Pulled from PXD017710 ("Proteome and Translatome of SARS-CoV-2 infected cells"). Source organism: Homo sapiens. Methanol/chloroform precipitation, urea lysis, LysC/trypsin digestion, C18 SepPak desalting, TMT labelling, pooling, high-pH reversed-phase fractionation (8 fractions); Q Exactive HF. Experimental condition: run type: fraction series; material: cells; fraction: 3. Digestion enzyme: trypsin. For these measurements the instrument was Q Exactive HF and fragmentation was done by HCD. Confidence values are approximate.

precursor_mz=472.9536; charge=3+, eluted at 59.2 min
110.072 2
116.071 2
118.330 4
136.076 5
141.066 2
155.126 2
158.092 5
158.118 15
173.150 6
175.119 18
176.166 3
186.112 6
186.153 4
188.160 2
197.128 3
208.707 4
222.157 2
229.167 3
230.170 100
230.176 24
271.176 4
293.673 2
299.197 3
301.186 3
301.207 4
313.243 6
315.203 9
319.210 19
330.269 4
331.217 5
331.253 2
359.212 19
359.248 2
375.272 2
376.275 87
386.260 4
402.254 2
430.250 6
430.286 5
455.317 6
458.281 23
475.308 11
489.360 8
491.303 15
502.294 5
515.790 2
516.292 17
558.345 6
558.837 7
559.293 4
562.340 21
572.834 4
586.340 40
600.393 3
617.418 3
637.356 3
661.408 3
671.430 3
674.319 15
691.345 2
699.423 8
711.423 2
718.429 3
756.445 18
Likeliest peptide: [+229.1629]-EVQLGVADK[+229.1629]
Probability: 99%
PTMs: a TMT 6/10/11-plex tag on the N-terminus and a TMT 6/10/11-plex tag on K9; Calculated monoisotopic mass: 1415.8390 Da; Mass error: -0.0 ppm; Matched intensity: 57%; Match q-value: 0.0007; Species: Homo sapiens; Neutral mass: 1415.839 Da; Order not shown by the fragments: none
Fragment matches:
- 230.170: cleaved tag
- 331.217: a1
- 359.212: b1
- 359.248: y1-NH3
- 376.275: y1
- 430.286: a2
- 458.281: b2
- 491.303: y2
- 558.345: a3
- 562.340: y3
- 586.340: b3
- 661.408: y4
- 671.430: a4
- 699.423: b4
- 718.429: y5
- 756.445: b5